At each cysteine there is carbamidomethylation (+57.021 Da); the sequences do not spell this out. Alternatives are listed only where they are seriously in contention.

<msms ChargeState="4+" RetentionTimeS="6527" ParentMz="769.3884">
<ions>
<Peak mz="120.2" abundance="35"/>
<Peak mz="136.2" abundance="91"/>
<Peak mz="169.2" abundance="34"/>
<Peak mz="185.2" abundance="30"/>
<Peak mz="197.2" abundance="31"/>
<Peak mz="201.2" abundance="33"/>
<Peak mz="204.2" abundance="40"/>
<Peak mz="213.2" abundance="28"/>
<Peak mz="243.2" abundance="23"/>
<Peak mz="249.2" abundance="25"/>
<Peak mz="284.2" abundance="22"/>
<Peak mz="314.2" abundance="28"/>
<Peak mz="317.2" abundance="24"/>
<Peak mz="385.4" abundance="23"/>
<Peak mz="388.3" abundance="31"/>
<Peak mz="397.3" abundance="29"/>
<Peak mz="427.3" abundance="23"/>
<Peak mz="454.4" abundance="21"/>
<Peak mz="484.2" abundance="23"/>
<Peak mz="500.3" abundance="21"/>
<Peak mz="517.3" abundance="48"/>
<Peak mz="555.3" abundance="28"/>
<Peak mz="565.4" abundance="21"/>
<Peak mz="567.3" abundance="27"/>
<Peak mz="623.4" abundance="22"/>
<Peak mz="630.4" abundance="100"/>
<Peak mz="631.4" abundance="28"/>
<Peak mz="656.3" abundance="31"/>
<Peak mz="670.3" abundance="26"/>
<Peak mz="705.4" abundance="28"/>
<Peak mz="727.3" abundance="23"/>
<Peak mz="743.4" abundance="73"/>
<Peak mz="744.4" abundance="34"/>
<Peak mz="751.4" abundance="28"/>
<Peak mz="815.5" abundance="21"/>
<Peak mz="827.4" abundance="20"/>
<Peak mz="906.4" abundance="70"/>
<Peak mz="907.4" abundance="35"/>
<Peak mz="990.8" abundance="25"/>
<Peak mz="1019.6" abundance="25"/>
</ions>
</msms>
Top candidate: LSPVGTFQNVDNGPNEEADALYLIEALGK
Reliability: strong, 90%
PTMs: none; Precursor mass error: +0.0 ppm; Explained intensity: 58%; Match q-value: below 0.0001; Precursor neutral mass: 3073.524 Da; Stretches of unproven order: L1-S2, P3-V4, F7-L21, G28-K29
Fragment annotation:
| m/z | ion |
|---|---|
| 630.4 | y6 |
| 136.2 | Imm-Y |
| 743.4 | y7 |
| 906.4 | y8 |
| 517.3 | y5 |
| 204.2 | y2 |
| 907.4 | y8 iso1 |
| 120.2 | Imm-F |
| 744.4 | y7 iso1 |
| 201.2 | b2 |
| 388.3 | y4 |
| 397.3 | b4 |
| 631.4 | y6 iso1 |
| 555.3 | b6 |
| 1019.6 | y9 or b20-H2O^2+ |
| 317.2 | y3 |
| 454.4 | b5 |
| 500.3 | y5-NH3 |

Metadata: The sample was prepared from Salmonella phage SPN3US. Digestion enzyme: trypsin. Which instrument? Orbitrap Fusion Lumos. The fragment scans are low resolution (about ±0.5 m/z).